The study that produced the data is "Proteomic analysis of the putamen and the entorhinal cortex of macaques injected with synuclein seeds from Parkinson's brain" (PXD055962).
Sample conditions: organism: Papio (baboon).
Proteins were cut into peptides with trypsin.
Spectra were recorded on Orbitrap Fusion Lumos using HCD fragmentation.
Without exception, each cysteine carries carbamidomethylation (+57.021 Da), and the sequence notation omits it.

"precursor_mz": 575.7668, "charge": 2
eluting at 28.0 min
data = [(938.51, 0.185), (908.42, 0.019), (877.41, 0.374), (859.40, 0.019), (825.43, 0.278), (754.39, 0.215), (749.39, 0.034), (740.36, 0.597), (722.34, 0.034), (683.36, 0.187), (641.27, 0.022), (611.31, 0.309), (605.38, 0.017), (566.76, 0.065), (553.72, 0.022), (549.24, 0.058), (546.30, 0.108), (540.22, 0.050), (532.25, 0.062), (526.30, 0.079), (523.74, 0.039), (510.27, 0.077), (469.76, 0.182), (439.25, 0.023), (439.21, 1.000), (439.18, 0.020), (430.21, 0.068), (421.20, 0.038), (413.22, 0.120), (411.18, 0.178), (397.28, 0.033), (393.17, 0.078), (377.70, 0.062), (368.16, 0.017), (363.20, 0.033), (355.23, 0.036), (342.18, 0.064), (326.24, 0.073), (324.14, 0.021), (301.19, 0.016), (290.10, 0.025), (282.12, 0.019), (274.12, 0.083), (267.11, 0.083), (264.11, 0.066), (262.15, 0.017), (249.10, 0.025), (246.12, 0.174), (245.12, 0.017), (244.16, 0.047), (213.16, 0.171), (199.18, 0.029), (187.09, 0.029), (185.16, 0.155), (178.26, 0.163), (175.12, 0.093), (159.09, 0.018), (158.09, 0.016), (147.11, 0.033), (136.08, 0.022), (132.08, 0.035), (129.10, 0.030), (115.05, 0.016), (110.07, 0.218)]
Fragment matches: 175.12: y1, 262.15: y2, 363.20: y3, 510.27: y4, 611.31: y5, 740.36: y6, 877.41: y7, 439.21: y7++, 532.25: y8++, 274.12: b2, 411.18: b3, 540.22: b4, 641.27: b5, 158.09: y1-NH3, 245.12: y2-NH3, 722.34: y6-H2O, 430.21: y7-H2O++, 523.74: y8-NH3++, 393.17: b3-H2O, 246.12: a2, 566.76: precursor-H2O++, 249.10: HE-H2O internal, 267.11: HE internal, 324.14: WH internal, 368.16: HET internal, 110.07: imm H, 159.09: imm W
Shortlist:
  SWHETFTSR: 99%
Mods: none
Elemental formula: C51H71N15O16
Precursor error: -1.1 ppm
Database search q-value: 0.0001
Residues the ladder does not order: none
Further peaks fit a co-eluting peptide: VLIAAHGNSLR, 2+, precursor 575.84. Ions: 213.16: b2, 326.24: b3, 397.28: b4, 546.30: y5, 605.38: b6, 683.36: y6, 754.39: y7, 825.43: y8, 938.51: y9